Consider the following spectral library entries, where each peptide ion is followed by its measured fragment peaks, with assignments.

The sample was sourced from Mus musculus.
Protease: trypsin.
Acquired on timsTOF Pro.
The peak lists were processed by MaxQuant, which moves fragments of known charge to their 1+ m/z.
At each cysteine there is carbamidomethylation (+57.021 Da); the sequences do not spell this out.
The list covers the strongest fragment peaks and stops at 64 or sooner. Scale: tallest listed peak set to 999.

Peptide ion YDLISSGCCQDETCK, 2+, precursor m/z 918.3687
233.090 -> 28
279.094 -> 54 <b2+>
343.203 -> 27
347.150 -> 30
366.131 -> 85
392.180 -> 139 <b3+>
408.190 -> 23 <y3+>
415.196 -> 23
421.059 -> 25
448.181 -> 21
479.215 -> 29
480.210 -> 31
505.273 -> 35 <b4+>
507.267 -> 21
537.230 -> 47 <y4+>
539.246 -> 22
545.234 -> 38
560.178 -> 23
574.291 -> 31 <b5-H2O+>
586.205 -> 21
588.273 -> 33
603.737 -> 23
605.255 -> 28
632.147 -> 21
652.255 -> 25 <y5+>
666.239 -> 49 <y11++>
672.342 -> 22
708.204 -> 23
722.780 -> 25 <y12++>
756.370 -> 21
770.315 -> 27 <y13-H2O++>
772.356 -> 24
781.327 -> 25
785.355 -> 38
800.808 -> 27
803.270 -> 29
836.800 -> 31
849.027 -> 31
855.192 -> 24
870.282 -> 34
872.390 -> 37
873.166 -> 29
888.791 -> 32
892.122 -> 38
920.360 -> 24
920.908 -> 26
932.451 -> 23
977.172 -> 34
1062.277 -> 35
1098.999 -> 21
1100.404 -> 47
1116.374 -> 30
1157.401 -> 136 <y9+>
1202.560 -> 25
1244.418 -> 36 <y10+>
1245.448 -> 40
1323.446 -> 23
1331.471 -> 341 <y11+>
1362.691 -> 22
1444.553 -> 29 <y12+>
1774.849 -> 107
1816.836 -> 47
1833.857 -> 999
1836.731 -> 207
Probability: 99%

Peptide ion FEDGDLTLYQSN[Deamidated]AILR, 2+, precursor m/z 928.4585
249.121 -> 39 <a2+>
277.116 -> 58 <b2+>
288.080 -> 48 <int(DGD)>
288.201 -> 38 <y2+>
387.182 -> 26
392.144 -> 71 <b3+>
399.112 -> 59
401.165 -> 39 <int(DGDL)>
401.284 -> 95 <y3+>
417.124 -> 57 <int(EDGD)>
449.166 -> 47 <b4+>
466.188 -> 49
472.321 -> 296 <y4+>
484.199 -> 112
502.213 -> 89
512.195 -> 50
518.180 -> 33
519.169 -> 37
530.209 -> 49
546.182 -> 111 <b5-H2O+>
564.190 -> 290 <b5+>
569.342 -> 27
587.350 -> 221 <y5+>
595.232 -> 29
597.285 -> 76
613.244 -> 118
615.298 -> 37
631.266 -> 65
632.258 -> 100
647.230 -> 63
649.281 -> 198 <a6+>
659.269 -> 64 <b6-H2O+>
665.235 -> 41
674.381 -> 540 <y6+>
677.277 -> 211 <b6+>
708.319 -> 27
726.332 -> 40
742.302 -> 54
745.336 -> 38
750.325 -> 56 <a7+>
760.312 -> 233 <b7-H2O+>
762.366 -> 34
778.322 -> 209 <b7+>
784.426 -> 25 <y7-H2O+>
785.414 -> 67 <y7-NH3+>
802.440 -> 641 <y7+>
828.383 -> 24
846.391 -> 30
863.414 -> 34 <a8+>
873.400 -> 158 <b8-H2O+>
891.409 -> 145 <b8+>
910.452 -> 35
930.410 -> 26
948.485 -> 47 <y8-NH3+>
965.504 -> 999 <y8+>
1036.458 -> 38 <b9-H2O+>
1054.472 -> 51 <b9+>
1078.590 -> 435 <y9+>
1179.635 -> 455 <y10+>
1292.718 -> 96 <y11+>
1464.775 -> 26 <y13+>
1579.790 -> 34 <y14+>
1837.898 -> 139
1855.908 -> 246 <precursor+>
Probability: 99%